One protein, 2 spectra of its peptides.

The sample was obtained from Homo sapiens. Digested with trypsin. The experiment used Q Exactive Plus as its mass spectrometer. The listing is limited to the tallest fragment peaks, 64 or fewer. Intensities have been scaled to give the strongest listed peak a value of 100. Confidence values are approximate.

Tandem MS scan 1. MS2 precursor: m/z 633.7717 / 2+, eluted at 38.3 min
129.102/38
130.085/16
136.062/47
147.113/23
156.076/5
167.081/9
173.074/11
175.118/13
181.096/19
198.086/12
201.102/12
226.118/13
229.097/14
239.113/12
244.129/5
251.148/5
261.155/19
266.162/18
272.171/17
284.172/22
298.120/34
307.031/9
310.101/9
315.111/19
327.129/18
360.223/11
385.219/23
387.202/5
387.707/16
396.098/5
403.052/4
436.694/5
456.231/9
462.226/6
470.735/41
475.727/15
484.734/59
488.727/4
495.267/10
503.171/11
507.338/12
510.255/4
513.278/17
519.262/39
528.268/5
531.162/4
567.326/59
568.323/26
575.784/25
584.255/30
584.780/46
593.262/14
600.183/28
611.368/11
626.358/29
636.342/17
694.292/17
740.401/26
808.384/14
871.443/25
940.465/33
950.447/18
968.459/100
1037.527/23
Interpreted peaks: 147.113 [y1], 284.172 [y2], 385.219 [y3], 513.278 [y4], 626.358 [y5], 740.401 [y6], 871.443 [y7], 229.097 [b2], 396.098 [b3], 129.102 [y1-H2O], 130.085 [y1-NH3], 266.162 [y2-H2O], 495.267 [y4-H2O], 940.465 [y8-H3PO4], 470.735 [y8-H3PO4++], 1037.527 [y9-H3PO4], 519.262 [y9-H3PO4++], 298.120 [b3-H3PO4], 201.102 [a2], 584.780 [precursor-H3PO4++]
Top candidate: MPS(+79.97)MNIQTHK, high

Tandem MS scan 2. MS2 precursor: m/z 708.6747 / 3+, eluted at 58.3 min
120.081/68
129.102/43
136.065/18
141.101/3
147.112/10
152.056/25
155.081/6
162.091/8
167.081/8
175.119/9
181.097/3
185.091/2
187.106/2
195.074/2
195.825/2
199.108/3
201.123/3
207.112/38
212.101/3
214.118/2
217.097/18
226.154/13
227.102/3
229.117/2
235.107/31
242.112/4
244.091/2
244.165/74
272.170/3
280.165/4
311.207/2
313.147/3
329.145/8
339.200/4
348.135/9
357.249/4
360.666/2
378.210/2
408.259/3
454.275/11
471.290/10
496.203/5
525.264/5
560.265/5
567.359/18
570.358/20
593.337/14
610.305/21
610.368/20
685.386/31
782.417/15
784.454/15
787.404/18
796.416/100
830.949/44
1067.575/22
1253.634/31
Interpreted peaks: 147.112 [y1], 244.165 [y2], 357.249 [y3], 471.290 [y4], 570.358 [y5], 685.386 [y6], 784.454 [y7], 1067.575 [y10], 1253.634 [y12], 235.107 [b2], 129.102 [y1-H2O], 226.154 [y2-H2O], 782.417 [y15-H3PO4++], 830.949 [y16-H3PO4++], 217.097 [b2-H2O], 348.135 [b3-H2O], 207.112 [a2], 155.081 [internal GP], 199.108 [internal PE-CO], 201.123 [internal EV-CO], 214.118 [internal VN], 227.102 [internal PE], 229.117 [internal EV], 244.091 [internal GEG], 329.145 [internal DVN], 120.081 [immonium F]
Top candidate: FSMPS(+79.97)LKGEGPEVDVNLPK, high

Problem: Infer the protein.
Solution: Neuroblast differentiation-associated protein AHNAK (AHNAK, Q09666).